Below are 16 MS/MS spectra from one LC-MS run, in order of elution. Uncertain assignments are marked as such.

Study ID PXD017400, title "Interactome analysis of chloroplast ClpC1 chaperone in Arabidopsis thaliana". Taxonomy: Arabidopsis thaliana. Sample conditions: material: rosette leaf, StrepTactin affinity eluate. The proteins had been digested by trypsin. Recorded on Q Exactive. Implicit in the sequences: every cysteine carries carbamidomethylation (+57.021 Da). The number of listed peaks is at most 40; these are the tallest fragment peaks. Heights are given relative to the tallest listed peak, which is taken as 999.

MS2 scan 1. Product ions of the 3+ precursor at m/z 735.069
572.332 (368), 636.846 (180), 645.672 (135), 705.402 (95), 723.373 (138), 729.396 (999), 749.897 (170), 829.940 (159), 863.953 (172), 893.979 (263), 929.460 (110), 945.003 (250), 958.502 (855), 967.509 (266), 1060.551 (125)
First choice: LRHAQVPEEARELEKELR
Posterior probability: 90%
Lower-ranked matches: n/a
Elemental formula: C94H159N31O30; Source protein: Chaperone protein ClpC1, chloroplastic (CLPC1, Q9FI56)
Ion assignments:
  572.332 y9 2+
  636.846 y10 2+
  729.396 parent-NH3 3+
  749.897 y12 2+
  829.940 b14 2+
  893.979 b15 2+
  958.502 b16 2+
  967.509 y16 2+
  1060.551 b9

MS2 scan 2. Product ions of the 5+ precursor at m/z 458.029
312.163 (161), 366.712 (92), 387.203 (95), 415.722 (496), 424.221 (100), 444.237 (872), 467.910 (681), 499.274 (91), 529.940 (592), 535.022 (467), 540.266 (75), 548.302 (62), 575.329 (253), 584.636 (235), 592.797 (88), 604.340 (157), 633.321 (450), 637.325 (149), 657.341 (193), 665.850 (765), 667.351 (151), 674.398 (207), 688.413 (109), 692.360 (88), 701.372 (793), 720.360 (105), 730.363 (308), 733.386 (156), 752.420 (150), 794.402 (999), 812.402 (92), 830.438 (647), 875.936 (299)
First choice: MEKFYWAPTREDRIGVCK
Posterior probability: 90%
Lower-ranked matches: n/a
Elemental formula: C102H156N28O28S2
Ion assignments:
  366.712 y6 2+
  424.221 y7 2+
  444.237 y11 3+
  467.910 y12 3+
  529.940 y13 3+
  633.321 y15 3+
  657.341 y11-NH3 2+
  665.850 y11 2+
  692.360 y12-H2O 2+
  701.372 y12 2+
  794.402 y13 2+
  875.936 y14 2+

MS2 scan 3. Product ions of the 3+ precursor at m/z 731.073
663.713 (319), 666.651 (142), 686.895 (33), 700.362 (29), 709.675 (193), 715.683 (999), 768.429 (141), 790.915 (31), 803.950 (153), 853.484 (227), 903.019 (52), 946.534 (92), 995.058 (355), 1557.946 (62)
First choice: TTPSVVAYTKSGDRLVGQIAK
Posterior probability: 90%
Lower-ranked matches: n/a
Elemental formula: C96H163N27O31
Ion assignments:
  663.713 y19 3+
  686.895 y13 2+
  768.429 y14 2+
  803.950 y15 2+
  853.484 y16 2+
  903.019 y17 2+
  946.534 y18 2+
  995.058 y19 2+

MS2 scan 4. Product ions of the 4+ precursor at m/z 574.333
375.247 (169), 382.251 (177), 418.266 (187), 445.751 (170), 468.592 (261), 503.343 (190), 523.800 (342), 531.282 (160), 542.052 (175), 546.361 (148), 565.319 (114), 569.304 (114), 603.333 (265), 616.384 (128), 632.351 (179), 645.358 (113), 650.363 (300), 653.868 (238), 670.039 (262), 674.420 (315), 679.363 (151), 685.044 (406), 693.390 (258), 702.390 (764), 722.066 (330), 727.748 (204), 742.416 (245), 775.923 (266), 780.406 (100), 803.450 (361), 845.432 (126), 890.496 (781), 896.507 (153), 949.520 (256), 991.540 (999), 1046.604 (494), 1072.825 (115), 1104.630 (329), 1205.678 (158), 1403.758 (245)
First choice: IKFNIKFPTTLTSEQKTGLK
Posterior probability: 99%
Lower-ranked matches: n/a
Elemental formula: C106H176N26O30
Ion assignments:
  418.266 y4
  445.751 y8 2+
  468.592 y13 3+
  546.361 y5
  603.333 y11 2+
  616.384 b5
  645.358 y12-NH3 2+
  653.868 y12 2+
  674.420 y6
  685.044 y18 3+
  693.390 y13-H2O 2+
  702.390 y13 2+
  727.748 y19 3+
  775.923 y14 2+
  803.450 y7
  890.496 y8
  896.507 y16 2+
  991.540 y9
  1104.630 y10
  1205.678 y11
  1403.758 y13

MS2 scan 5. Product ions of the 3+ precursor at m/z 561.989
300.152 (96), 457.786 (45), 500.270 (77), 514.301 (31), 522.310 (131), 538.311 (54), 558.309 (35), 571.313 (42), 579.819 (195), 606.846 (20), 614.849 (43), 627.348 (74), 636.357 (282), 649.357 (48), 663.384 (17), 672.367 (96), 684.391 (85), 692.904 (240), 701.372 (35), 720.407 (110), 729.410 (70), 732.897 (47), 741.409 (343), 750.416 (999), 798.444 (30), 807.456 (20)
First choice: AIDLIDEAGSRVRLR
Posterior probability: 90%
Lower-ranked matches: n/a
Elemental formula: C71H126N24O23
Ion assignments:
  300.152 b3
  457.786 y8 2+
  522.310 y9 2+
  538.311 y14 3+
  571.313 y10-NH3 2+
  579.819 y10 2+
  627.348 y11-H2O 2+
  636.357 y11 2+
  684.391 y12-NH3 2+
  692.904 y12 2+
  741.409 y13-H2O 2+
  750.416 y13 2+
  798.444 y14-NH3 2+

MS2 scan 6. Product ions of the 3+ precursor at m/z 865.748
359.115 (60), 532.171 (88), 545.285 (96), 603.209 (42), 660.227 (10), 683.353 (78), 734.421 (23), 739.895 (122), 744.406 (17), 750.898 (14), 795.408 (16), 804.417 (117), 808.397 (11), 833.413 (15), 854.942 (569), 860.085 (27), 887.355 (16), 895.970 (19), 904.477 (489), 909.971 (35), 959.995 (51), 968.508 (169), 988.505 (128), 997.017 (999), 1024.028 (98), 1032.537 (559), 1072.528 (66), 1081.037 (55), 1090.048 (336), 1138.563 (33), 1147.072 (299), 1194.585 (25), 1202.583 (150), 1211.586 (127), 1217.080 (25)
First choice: [+42.0106]-MENDAGQVTELYIPRKCSATNR
Posterior probability: 99%
Lower-ranked matches: n/a
Elemental formula: C107H175N33O38S2; Source protein: Small ribosomal subunit protein eS21z (RPS21B, Q9M337)
Ion assignments:
  532.171 b4
  545.285 y9 2+
  603.209 b5
  660.227 b6
  683.353 y11 2+
  739.895 y12 2+
  795.408 y13-H2O 2+
  804.417 y13 2+
  854.942 y14 2+
  887.355 b8
  895.970 y15-NH3 2+
  904.477 y15 2+
  959.995 y16-NH3 2+
  968.508 y16 2+
  988.505 y17-NH3 2+
  997.017 y17 2+
  1024.028 y18-NH3 2+
  1032.537 y18 2+
  1072.528 y9-NH3
  1081.037 y19-H2O 2+
  1090.048 y19 2+
  1138.563 y20-NH3 2+
  1147.072 y20 2+
  1202.583 y21-H2O 2+
  1211.586 y21 2+

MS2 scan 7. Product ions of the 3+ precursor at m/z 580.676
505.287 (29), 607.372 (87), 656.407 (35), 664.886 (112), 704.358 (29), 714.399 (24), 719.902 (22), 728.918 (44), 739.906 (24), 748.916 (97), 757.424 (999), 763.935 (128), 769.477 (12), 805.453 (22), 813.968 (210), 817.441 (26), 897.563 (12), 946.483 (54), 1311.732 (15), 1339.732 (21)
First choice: IIGQDEAVKAISRAIR
Posterior probability: 90%
Lower-ranked matches: n/a
Elemental formula: C75H134N24O23; Source protein: Chaperone protein ClpC1, chloroplastic (CLPC1, Q9FI56)
Ion assignments:
  505.287 y14 3+
  607.372 y11 2+
  664.886 y12 2+
  728.918 y13 2+
  748.916 y14-NH3 2+
  757.424 y14 2+
  805.453 y15-NH3 2+
  813.968 y15 2+
  897.563 y8-NH3
  1311.732 y12-NH3

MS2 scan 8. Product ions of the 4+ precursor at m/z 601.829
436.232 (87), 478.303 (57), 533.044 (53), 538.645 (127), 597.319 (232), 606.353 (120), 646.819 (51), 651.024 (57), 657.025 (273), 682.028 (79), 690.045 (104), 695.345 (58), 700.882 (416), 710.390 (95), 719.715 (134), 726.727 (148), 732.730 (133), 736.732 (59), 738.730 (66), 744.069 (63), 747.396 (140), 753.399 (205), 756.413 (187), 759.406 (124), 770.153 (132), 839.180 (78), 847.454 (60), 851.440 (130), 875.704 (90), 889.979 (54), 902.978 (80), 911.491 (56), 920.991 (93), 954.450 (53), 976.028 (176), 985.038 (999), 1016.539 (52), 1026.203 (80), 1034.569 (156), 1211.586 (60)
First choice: HAQVPEEARELEKELRQITK
Posterior probability: 90%
Lower-ranked matches: n/a
Elemental formula: C103H174N32O34; Source protein: Chaperone protein ClpC1, chloroplastic (CLPC1, Q9FI56)
Ion assignments:
  436.232 b4
  538.645 y13 3+
  597.319 parent-H2O 4+
  657.025 y16 3+
  682.028 b17 3+
  690.045 y17 3+
  695.345 b12 2+
  719.715 b18 3+
  732.730 y18 3+
  753.399 b19 3+
  756.413 y19 3+
  976.028 y16-H2O 2+
  985.038 y16 2+
  1034.569 y17 2+

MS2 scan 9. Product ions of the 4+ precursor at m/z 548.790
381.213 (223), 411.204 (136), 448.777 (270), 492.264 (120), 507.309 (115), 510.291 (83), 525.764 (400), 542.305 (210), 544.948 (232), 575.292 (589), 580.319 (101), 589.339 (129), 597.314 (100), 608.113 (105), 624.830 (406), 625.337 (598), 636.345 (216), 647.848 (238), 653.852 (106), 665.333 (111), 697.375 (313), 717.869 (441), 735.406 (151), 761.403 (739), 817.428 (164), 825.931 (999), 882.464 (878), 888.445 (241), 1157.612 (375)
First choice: TGAAQIEGGIHGLVSYEKKSF
Posterior probability: 90%
Lower-ranked matches: n/a
Elemental formula: C98H154N26O31
Ion assignments:
  381.213 y3
  411.204 b5-H2O
  647.848 y11 2+
  761.403 y14 2+
  817.428 y15-NH3 2+
  825.931 y15 2+
  882.464 y16 2+
  888.445 y7
  1157.612 y10

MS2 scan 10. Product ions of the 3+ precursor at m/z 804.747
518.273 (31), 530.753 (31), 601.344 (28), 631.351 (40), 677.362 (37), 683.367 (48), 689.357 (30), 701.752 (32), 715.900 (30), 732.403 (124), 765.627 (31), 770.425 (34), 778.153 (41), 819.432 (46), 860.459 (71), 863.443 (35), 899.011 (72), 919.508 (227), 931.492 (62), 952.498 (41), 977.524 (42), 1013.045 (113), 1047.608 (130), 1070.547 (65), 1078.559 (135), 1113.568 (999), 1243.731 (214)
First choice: SVSDADIRKYQAFAQTLQQSR
Posterior probability: 90%
Lower-ranked matches: n/a
Elemental formula: C103H166N32O35
Ion assignments:
  518.273 y4
  631.351 y5
  732.403 y6
  860.459 y7
  919.508 y15 2+
  931.492 y8
  1078.559 y9
  1113.568 y19 2+

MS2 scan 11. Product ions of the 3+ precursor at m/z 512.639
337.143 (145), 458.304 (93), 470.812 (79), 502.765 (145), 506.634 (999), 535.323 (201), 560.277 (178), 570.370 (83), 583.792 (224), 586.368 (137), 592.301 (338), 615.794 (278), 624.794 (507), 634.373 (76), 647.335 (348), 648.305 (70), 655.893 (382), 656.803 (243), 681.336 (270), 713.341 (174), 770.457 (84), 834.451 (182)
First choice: QPQIERVVQILGR
Posterior probability: 90%
Lower-ranked matches: n/a
Elemental formula: C67H118N22O19; Source protein: Chaperone protein ClpC1, chloroplastic (CLPC1, Q9FI56)
Ion assignments:
  337.143 b3-NH3
  458.304 y4
  506.634 parent-H2O 3+
  535.323 y9 2+
  586.368 y5
  655.893 y11 2+
  834.451 b7-NH3

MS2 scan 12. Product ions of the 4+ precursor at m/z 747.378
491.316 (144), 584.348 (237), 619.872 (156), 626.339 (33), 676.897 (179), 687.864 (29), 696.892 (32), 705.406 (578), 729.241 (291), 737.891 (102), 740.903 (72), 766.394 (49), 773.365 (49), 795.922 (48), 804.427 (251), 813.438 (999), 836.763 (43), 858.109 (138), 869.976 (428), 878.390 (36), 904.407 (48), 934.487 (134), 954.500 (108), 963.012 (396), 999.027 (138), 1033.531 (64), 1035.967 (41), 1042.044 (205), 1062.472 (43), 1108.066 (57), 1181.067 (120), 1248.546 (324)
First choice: MGINPIM[+15.9949]MSAGELESGNAGEPAKLIRQR
Posterior probability: 45%
Lower-ranked matches: M[+15.9949]GINPIMMSAGELESGNAGEPAKLIRQR (35%); MGINPIMM[+15.9949]SAGELESGNAGEPAKLIRQR (10%)
The peaks do not settle the modification site.
Ion assignments under the best match:
  491.316 y8 2+
  584.348 y10 2+
  619.872 y11 2+
  626.339 b6
  676.897 y12 2+
  696.892 y13-NH3 2+
  705.406 y13 2+
  773.365 b7
  804.427 y15-H2O 2+
  813.438 y15 2+
  869.976 y16 2+
  904.407 b8
  934.487 y17 2+
  954.500 y18-NH3 2+
  963.012 y18 2+
  1033.531 y20-NH3 2+
  1042.044 y20 2+
  1062.472 b10
  1181.067 y22 2+
  1248.546 b12

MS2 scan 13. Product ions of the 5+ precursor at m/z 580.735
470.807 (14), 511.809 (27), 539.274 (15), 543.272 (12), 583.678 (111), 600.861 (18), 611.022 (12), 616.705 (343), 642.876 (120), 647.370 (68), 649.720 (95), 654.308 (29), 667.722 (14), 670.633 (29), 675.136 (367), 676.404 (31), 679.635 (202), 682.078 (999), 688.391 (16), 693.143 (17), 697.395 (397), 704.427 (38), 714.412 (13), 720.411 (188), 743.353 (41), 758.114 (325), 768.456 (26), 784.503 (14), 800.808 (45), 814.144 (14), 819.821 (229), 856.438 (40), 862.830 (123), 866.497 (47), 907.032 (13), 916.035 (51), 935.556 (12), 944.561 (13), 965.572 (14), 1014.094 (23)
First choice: LAEEGKLDPVVGRQPQIERVVQILGR
Posterior probability: 99%
Lower-ranked matches: n/a
Elemental formula: C127H219N39O38; Source protein: Chaperone protein ClpC1, chloroplastic (CLPC1, Q9FI56)
Ion assignments:
  470.807 y8 2+
  583.678 y15 3+
  616.705 y16 3+
  649.720 y17 3+
  682.078 y18 3+
  704.427 y12 2+
  720.411 y19 3+
  758.114 y20 3+
  768.456 y13 2+
  784.503 y7
  800.808 y21 3+
  819.821 y22 3+
  856.438 b8
  862.830 y23 3+
  866.497 y15-NH3 2+
  916.035 y16-NH3 2+
  965.572 y17-NH3 2+
  1014.094 y18-NH3 2+

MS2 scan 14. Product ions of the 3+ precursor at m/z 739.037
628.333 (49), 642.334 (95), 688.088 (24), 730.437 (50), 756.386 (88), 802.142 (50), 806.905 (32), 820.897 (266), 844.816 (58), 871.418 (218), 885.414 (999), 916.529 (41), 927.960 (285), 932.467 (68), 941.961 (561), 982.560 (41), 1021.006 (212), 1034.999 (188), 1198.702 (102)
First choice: [-17.0265]-QFRDVAQERGIPMEELWK
Posterior probability: 90%
Lower-ranked matches: n/a
Elemental formula: C99H151N27O29S
Ion assignments:
  642.334 b11 2+
  756.386 b13 2+
  820.897 b14 2+
  885.414 b15 2+
  932.467 y7
  941.961 b16 2+
  1034.999 b17 2+

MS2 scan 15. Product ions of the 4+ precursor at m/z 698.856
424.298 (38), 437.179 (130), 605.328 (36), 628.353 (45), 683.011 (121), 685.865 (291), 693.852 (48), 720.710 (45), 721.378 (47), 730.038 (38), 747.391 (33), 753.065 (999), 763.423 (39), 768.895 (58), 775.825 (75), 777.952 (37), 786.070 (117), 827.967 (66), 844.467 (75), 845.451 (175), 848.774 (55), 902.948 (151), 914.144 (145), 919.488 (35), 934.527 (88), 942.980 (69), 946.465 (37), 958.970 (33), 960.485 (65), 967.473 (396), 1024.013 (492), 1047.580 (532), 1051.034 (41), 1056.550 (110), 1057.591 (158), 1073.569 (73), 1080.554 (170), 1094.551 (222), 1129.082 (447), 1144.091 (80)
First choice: SYWVPLIEDSCKQILDAARNTNAK
Posterior probability: 90%
Lower-ranked matches: n/a
Elemental formula: C122H194N34O39S; Source protein: Small ribosomal subunit protein uS10c (RPS10, Q9LK61)
Ion assignments:
  437.179 b3
  683.011 y18 3+
  720.710 y19 3+
  753.065 y20 3+
  786.070 y21 3+
  845.451 y8
  902.948 y16 2+
  960.485 y9
  967.473 y17 2+
  1024.013 y18 2+
  1056.550 y10-NH3
  1073.569 y10
  1080.554 y19 2+
  1129.082 y20 2+

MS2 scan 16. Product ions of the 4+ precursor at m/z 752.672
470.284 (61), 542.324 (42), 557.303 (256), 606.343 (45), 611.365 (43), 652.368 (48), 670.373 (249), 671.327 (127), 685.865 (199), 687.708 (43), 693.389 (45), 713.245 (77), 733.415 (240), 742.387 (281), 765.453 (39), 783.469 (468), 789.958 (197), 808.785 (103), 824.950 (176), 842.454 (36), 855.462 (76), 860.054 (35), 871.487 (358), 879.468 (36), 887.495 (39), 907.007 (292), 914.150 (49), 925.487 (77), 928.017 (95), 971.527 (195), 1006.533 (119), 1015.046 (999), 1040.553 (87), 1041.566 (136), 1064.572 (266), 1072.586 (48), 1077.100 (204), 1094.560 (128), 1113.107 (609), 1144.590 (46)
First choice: ATGKIAQIPVSEAYLGRVINALANPIDGR
Posterior probability: 99%
Lower-ranked matches: n/a
Elemental formula: C133H223N39O40; Source protein: ATP synthase subunit alpha, chloroplastic (atpA, P56757)
Ion assignments:
  542.324 b6
  557.303 y5
  652.368 b7-H2O
  733.415 y14 2+
  742.387 y7
  765.453 b8-H2O
  783.469 b8
  789.958 y15 2+
  855.462 y8
  871.487 y16 2+
  907.007 y17 2+
  928.017 b18 2+
  971.527 y18 2+
  1006.533 y19-NH3 2+
  1015.046 y19 2+
  1040.553 y10
  1064.572 y20 2+
  1077.100 b21 2+
  1113.107 y21 2+